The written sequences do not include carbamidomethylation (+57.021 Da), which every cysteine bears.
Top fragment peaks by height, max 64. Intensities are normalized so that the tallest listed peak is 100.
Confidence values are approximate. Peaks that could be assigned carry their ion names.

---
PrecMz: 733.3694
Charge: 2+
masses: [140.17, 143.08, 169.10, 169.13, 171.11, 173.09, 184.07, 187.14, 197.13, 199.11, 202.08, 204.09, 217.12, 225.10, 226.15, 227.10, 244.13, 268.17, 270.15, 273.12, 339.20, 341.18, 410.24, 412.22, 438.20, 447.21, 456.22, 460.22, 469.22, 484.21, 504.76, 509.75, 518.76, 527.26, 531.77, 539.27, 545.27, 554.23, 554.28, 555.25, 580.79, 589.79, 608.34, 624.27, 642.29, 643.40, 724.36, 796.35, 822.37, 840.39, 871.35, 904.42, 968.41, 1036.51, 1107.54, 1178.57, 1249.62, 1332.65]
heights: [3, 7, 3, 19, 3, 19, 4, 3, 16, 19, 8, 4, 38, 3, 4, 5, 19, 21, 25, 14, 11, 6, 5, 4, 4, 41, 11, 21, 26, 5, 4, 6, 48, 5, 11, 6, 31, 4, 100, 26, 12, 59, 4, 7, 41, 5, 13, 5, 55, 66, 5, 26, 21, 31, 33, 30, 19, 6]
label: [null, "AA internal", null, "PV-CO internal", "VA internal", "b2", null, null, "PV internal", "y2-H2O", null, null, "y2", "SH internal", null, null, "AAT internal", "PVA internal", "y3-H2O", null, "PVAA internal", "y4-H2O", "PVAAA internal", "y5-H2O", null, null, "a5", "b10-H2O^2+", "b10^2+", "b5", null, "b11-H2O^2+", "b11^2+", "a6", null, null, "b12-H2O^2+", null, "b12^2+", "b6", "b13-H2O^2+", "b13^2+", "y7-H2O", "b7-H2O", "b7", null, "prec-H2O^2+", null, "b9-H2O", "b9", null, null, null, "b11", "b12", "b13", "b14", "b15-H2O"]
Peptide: ATSSHASPTPVAAATP
Est. probability: 0.99
Modifications: none; Chemical formula: C62H100N18O23; Calculated monoisotopic mass: 1464.7209 Da; Mass error: +2.3 ppm; Intensity explained: 83%; Bond coverage: 10 of 15; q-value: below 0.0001; Protein: PDZ and LIM domain protein 5 (Pdlim5, Q8CI51); Location: 156-171; Taxon: Mus musculus; Stretches of unproven order: A1-T2, S3-H5, P8-T9, T15-P16

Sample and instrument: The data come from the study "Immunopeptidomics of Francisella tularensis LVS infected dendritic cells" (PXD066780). MHC-II (I-Ab) complexes were immunoprecipitated with Y-3P antibody, acid-eluted and cleaned by SCX and C18 solid-phase extraction. Bacterial pellets were lysed in SDC and digested with Lys-C/trypsin. Nano-LC C18 reversed phase with positive-mode HCD DDA on a Q Exactive. Prep note: protease digestion skipped. Data acquired on Q Exactive.